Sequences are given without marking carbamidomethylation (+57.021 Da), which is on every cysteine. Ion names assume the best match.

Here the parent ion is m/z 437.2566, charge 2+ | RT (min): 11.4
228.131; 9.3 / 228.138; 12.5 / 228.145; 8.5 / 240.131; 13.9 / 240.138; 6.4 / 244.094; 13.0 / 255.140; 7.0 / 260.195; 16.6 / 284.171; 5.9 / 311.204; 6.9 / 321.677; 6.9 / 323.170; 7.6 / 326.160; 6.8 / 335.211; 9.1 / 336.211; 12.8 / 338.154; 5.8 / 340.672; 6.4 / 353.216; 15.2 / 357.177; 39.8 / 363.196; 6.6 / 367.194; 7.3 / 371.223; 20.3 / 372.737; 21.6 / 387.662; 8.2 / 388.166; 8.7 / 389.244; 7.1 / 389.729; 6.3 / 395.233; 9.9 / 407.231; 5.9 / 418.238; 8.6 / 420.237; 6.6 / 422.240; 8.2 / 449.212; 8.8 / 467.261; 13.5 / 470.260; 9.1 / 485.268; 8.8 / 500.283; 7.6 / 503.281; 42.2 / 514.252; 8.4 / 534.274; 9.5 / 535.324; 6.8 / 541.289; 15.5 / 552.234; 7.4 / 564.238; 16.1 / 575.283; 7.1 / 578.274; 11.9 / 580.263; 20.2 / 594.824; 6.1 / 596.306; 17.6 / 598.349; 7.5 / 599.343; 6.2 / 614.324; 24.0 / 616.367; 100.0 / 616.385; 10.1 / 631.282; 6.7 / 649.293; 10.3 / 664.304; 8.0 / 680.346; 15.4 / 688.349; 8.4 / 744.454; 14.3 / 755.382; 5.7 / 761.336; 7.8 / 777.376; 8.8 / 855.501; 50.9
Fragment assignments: 260.195 y2 +LK | 389.244 y3 +E | 503.281 y4 +N | 616.367 y5 +L | 744.454 y6 +K | 372.737 y6(2+) | 371.223 b3 +EKL | 485.268 b4 +N | 614.324 b5 +E | 598.349 y5-H2O | 599.343 y5-NH3 | 240.131 b2-H2O | 353.216 b3-H2O | 467.261 b4-H2O | 596.306 b5-H2O | 357.177 internal LNE | 470.260 internal LNEL
Peptide: EKLNELK (confidence 0.99)
Formula: C38H68N10O13
Precursor mass error: +2.2 ppm
Backbone bonds with an ion: 5 of 6
Protein's organism: Brucella abortus
Observed mass: 872.499 Da

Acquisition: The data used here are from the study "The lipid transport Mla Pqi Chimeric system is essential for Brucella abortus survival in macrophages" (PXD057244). The sample analysed here came from Brucella abortus. Experimental condition: material: cell lysate; extract: Strep-tag affinity pull-down of MpcA (MagStrep XT beads). Digestion: trypsin. Source instrument: timsTOF Pro.